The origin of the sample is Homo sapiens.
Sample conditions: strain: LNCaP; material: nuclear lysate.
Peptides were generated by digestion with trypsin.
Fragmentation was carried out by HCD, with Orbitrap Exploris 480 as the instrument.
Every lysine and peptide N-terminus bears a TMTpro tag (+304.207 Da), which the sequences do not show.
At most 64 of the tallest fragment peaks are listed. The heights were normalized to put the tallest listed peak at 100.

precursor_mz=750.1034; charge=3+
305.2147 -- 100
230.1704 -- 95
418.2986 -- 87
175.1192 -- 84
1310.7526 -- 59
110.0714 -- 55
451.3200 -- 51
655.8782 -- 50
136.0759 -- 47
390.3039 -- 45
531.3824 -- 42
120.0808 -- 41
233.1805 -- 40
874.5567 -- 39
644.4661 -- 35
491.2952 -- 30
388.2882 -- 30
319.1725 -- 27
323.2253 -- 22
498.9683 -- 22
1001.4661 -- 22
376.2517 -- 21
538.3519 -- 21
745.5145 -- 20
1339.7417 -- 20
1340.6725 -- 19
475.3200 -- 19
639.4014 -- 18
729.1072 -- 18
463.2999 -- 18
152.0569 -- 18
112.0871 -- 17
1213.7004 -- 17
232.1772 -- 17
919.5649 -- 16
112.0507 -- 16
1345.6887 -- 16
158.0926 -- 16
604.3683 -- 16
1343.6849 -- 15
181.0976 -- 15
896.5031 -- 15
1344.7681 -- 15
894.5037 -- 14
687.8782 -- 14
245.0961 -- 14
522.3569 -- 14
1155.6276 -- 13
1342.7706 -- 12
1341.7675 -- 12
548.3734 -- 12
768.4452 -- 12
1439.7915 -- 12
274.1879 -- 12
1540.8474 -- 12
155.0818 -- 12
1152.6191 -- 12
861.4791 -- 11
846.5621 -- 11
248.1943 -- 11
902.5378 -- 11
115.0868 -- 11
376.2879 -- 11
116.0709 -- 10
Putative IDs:
  ILLTEPPM[Oxidation]NPTKNR, very strong
Mods: oxidation on M8 | Molecular formula: C87[13C]14H172N22[15N]4O28S | Calculated mass: 2247.2906 Da | Explained intensity: 42% | Bond coverage: 7 of 13 | Observed mass: 2247.288 Da | Order not shown by the fragments: P6-N9, P10-N13
Fragment matches:
mz,ion
112.09,imm(R-NH3)
158.09,y1-NH3
175.12,y1
305.21,tag ion
390.30,a1
418.30,b1
531.38,b2
644.47,b3
655.88,y9-CH4SO²⁺
687.88,y9²⁺
745.51,b4
846.56,a5
874.56,b5
902.54,y5-NH3
919.56,y5
1213.70,y8-CH4SO
1310.75,y9-CH4SO
1439.79,y10-CH4SO
1540.85,y11-CH4SO